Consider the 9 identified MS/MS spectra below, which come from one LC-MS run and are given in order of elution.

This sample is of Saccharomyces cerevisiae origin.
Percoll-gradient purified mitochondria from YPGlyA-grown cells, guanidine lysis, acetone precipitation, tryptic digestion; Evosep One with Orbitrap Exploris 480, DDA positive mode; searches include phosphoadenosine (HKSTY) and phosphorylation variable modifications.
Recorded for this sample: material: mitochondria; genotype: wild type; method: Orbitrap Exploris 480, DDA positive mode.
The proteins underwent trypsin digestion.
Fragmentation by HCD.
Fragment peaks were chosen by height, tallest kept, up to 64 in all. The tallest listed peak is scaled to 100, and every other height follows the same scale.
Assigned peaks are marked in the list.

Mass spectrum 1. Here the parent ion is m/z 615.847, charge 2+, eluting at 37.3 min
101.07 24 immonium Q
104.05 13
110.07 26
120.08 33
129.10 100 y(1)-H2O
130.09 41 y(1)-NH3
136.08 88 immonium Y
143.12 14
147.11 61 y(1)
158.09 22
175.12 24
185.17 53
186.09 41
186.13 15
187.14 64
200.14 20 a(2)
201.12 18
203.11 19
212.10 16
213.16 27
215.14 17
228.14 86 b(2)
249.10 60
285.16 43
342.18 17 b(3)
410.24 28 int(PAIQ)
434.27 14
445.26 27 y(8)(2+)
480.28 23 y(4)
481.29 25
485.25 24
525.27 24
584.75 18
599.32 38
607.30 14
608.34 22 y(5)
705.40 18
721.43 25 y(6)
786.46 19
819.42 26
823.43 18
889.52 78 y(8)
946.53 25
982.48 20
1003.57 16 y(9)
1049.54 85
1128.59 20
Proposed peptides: {"LNNPAIQAYVK": 0.99}
Mods: none | Order not shown by the fragments: L1-N2, P4-A5, A8-V10

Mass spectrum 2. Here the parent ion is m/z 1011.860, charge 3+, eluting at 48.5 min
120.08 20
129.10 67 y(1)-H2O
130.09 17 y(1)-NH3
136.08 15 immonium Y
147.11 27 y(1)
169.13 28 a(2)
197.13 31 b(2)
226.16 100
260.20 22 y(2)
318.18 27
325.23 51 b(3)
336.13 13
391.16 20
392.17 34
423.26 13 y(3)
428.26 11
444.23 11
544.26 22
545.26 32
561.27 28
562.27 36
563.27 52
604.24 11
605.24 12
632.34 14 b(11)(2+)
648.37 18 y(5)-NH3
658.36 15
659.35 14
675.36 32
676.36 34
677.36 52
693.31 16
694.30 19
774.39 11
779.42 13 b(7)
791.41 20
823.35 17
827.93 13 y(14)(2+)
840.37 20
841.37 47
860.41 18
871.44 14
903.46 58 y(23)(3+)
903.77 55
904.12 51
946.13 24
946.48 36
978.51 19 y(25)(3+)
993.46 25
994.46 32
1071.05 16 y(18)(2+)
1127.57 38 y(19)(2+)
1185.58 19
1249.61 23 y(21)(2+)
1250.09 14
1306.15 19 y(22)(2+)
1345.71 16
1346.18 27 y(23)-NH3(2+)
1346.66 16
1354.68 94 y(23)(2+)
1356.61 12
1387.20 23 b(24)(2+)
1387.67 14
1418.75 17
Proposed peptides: {"VPKPLEDLKNEDSTSNSEDRIELYLK picked at isotope +1": 0.90}
Mods: none | Order not shown by the fragments: E6-D7, K9-E11, S13-L23

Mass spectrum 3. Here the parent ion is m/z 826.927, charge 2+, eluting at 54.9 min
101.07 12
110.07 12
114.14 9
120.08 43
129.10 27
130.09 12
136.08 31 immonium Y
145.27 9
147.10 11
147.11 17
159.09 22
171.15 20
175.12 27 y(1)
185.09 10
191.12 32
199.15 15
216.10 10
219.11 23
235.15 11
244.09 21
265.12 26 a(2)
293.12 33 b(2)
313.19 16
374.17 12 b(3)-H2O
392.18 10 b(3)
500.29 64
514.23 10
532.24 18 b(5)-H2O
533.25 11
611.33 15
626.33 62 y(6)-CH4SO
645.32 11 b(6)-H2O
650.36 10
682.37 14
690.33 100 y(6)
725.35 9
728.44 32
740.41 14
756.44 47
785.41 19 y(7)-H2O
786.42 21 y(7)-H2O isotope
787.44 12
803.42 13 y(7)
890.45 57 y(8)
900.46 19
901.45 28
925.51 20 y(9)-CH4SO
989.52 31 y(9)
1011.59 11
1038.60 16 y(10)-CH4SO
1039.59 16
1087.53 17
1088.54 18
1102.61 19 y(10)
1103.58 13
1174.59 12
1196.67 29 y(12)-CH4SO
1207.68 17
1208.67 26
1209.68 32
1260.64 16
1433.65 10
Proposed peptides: {"EYVSALVSIPSPM[Oxidation]SR picked at isotope +1": 0.99}
Mods: oxidation on M13 | Order not shown by the fragments: E1-Y2, S4-A5, P10-S14

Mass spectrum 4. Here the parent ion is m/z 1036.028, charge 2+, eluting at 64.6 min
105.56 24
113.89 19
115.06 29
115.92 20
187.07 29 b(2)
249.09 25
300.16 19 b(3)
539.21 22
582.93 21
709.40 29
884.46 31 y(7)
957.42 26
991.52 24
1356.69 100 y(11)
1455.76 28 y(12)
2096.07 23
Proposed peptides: {"GELSVEVPDFLHLDKDEK picked at isotope +1": 0.90}
Mods: none | Order not shown by the fragments: G1-E2, S4-E6, P8-L11, H12-K18

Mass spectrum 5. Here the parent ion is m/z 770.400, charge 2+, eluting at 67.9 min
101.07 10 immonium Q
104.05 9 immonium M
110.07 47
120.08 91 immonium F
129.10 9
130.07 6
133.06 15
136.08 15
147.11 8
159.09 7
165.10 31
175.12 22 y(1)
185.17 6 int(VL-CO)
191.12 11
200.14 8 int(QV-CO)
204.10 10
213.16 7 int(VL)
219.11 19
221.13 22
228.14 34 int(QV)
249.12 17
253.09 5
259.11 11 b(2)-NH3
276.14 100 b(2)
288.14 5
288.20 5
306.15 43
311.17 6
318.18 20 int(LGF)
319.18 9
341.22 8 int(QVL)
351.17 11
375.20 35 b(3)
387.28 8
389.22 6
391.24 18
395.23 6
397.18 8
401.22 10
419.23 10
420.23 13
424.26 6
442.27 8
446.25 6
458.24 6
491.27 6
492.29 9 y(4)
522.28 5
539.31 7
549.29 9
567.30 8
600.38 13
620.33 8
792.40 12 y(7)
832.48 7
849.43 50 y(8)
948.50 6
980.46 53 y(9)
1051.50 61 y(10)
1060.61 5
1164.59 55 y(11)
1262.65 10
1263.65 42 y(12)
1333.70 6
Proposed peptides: {"FQVLAMGGNELGFR picked at isotope +1": 0.99}
Mods: none | Order not shown by the fragments: F1-Q2, G8-E10, L11-F13

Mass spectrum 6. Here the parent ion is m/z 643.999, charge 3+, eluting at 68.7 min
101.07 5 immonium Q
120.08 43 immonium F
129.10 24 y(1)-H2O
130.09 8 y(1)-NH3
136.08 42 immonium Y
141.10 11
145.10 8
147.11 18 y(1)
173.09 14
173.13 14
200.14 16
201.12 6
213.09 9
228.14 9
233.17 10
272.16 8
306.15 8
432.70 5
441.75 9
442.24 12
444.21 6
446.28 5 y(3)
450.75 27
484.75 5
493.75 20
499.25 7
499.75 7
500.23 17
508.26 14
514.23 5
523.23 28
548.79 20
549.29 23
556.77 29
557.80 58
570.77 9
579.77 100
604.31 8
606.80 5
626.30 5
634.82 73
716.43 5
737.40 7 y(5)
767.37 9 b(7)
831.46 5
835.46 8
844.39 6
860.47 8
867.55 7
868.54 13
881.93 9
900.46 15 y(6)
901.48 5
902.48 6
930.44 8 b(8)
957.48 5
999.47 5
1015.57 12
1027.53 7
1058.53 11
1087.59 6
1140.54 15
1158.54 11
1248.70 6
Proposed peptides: {"LPHNTFGYVYYQWLK picked at isotope +1": 0.90}
Mods: none | Order not shown by the fragments: L1-G7, Y11-Q12, W13-L14

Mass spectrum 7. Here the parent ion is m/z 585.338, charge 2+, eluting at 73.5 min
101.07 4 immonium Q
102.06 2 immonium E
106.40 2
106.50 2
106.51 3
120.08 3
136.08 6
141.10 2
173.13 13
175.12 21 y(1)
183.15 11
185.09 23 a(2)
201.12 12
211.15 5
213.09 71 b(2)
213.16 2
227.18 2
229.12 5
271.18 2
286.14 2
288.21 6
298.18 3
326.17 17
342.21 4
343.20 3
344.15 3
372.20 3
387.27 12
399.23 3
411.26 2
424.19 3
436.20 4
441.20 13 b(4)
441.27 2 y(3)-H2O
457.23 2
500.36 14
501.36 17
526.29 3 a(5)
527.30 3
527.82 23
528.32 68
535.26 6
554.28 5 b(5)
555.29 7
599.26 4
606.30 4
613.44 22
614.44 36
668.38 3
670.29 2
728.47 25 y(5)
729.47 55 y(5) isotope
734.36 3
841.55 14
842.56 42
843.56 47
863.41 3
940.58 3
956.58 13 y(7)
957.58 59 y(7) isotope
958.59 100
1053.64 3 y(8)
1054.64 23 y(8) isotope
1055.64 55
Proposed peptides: {"DPEVIRQRR picked at isotope +1": 0.95}
Mods: none | Order not shown by the fragments: E3-V4, R6-R8

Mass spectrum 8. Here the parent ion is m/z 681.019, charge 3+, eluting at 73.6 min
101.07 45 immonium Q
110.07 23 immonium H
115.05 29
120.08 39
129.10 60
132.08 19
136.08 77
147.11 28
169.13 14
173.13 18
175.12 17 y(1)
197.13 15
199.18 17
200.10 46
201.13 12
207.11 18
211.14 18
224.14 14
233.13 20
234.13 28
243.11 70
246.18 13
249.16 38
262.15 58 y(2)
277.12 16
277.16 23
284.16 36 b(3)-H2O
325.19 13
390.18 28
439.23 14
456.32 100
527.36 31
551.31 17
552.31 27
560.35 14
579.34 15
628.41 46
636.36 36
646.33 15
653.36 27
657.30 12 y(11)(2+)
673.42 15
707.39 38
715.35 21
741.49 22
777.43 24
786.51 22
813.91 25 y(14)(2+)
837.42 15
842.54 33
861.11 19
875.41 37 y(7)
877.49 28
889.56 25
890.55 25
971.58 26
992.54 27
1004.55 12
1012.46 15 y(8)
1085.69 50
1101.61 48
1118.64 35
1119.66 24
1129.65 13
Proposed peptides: {"STLLSLLTAEHPQSWN[Deamidated]SR": 0.85}
Mods: deamidation on N16 | Order not shown by the fragments: S1-L4, S5-L7, T8-E10, P12-N16

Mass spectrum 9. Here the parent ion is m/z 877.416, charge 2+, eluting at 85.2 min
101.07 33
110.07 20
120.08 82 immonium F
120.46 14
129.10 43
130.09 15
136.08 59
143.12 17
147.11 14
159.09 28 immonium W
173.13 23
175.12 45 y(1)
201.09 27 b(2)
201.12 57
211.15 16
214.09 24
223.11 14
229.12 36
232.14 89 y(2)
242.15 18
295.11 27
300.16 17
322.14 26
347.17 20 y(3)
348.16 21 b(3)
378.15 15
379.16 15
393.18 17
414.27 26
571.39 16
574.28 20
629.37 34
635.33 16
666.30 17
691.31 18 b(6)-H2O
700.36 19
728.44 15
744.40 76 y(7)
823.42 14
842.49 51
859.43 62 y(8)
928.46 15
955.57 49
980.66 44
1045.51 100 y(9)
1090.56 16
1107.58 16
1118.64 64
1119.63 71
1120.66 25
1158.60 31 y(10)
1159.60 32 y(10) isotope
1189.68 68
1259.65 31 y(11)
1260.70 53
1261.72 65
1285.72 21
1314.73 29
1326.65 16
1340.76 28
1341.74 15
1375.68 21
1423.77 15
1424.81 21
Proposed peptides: {"AEFM[Oxidation]TLWDGLLNN[Deamidated]GR": 0.98}
Mods: oxidation on M4 and deamidation on N13 | Order not shown by the fragments: A1-E2, G9-N12